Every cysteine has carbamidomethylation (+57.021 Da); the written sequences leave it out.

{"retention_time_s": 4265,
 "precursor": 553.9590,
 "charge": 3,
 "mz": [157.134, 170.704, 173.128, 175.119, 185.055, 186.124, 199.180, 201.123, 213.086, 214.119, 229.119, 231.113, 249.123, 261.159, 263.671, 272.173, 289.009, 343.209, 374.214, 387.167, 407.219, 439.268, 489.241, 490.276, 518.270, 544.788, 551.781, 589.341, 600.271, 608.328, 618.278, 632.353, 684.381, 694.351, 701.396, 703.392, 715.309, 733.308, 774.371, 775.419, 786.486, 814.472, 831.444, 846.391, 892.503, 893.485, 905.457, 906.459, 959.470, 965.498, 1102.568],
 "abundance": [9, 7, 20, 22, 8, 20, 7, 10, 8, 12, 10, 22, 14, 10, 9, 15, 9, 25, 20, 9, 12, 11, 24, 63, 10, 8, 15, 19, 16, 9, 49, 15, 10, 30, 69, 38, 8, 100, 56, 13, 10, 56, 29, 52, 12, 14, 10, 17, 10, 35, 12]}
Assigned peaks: y1+ at 175.12; y3+ at 374.21; y4+ at 489.24; y5+ at 618.28; y6+ at 733.31; y7+ at 846.39; y8+ at 959.47; b6+ at 701.40; b7+ at 814.47; y5-H2O+ at 600.27; y6-H2O+ at 715.31; b4-H2O+ at 439.27; b6-NH3+ at 684.38; a7+ at 786.49; int(LD-CO) at 201.12; int(LD) at 229.12; int(FI) at 261.16
Potential peptides: {"KLQSPFILDEDQAR": 0.99}
PTMs: none; Chemical formula: C73H118N20O24; Intensity explained: 44%; Measured neutral mass: 1658.855 Da; Order not shown by the fragments: K1-F6, Q12-A13

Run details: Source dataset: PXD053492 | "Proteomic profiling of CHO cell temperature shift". In terms of species, the sample is from Cricetulus griseus. Digestion of the proteins employed trypsin. Spectra were recorded on Orbitrap Eclipse using HCD fragmentation.